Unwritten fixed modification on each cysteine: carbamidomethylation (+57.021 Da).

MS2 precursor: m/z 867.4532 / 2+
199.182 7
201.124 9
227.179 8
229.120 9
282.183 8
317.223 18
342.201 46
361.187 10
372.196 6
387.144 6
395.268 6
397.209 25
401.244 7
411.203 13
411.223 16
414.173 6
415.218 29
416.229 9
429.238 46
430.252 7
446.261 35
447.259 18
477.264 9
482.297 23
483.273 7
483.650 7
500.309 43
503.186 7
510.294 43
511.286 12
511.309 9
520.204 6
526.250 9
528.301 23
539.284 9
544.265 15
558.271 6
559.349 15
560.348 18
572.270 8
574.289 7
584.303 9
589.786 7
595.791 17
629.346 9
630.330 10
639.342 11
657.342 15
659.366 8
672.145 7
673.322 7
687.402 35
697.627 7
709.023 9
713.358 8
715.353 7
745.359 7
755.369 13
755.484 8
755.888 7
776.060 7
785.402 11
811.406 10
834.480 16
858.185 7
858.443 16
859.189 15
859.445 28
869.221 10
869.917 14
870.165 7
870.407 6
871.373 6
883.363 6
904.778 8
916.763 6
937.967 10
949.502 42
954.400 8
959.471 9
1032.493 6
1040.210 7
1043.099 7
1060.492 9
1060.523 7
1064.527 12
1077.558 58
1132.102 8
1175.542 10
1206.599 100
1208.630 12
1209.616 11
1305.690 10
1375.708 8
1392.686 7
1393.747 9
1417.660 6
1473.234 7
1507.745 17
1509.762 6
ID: LLDSVEQDFQLEVAK
Confidence: high
Chemical formula: C77H124N18O27
Calculated monoisotopic mass: 1732.8883 Da
Mass error: +2.0 ppm
Marked peaks: a2+ at 199.182, y2-NH3+ at 201.124, b2+ at 227.179, int LD at 229.120, y3+ at 317.223, b3+ at 342.201, b4-H2O+ at 411.223, int LDSV at 415.218, b4+ at 429.238, y4+ at 446.261, a5+ at 500.309, b5-H2O+ at 510.294, int EQDF at 520.204, b5+ at 528.301, y9++ at 539.284, y5+ at 559.349, b6-H2O+ at 639.342, b6+ at 657.342, y6+ at 687.402, y13-H2O++ at 745.359, b7+ at 785.402, y7+ at 834.480, precursor-H2O++ at 858.443, y8+ at 949.502, y9-NH3+ at 1060.523, y9+ at 1077.558, b10+ at 1175.542, y10+ at 1206.599, y11+ at 1305.690, y12+ at 1392.686, b12+ at 1417.660, y13+ at 1507.745

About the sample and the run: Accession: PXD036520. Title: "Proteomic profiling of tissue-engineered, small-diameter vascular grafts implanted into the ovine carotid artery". The biological source of the sample is Ovis aries. Digestion of the proteins employed trypsin. MS used: timsTOF Pro.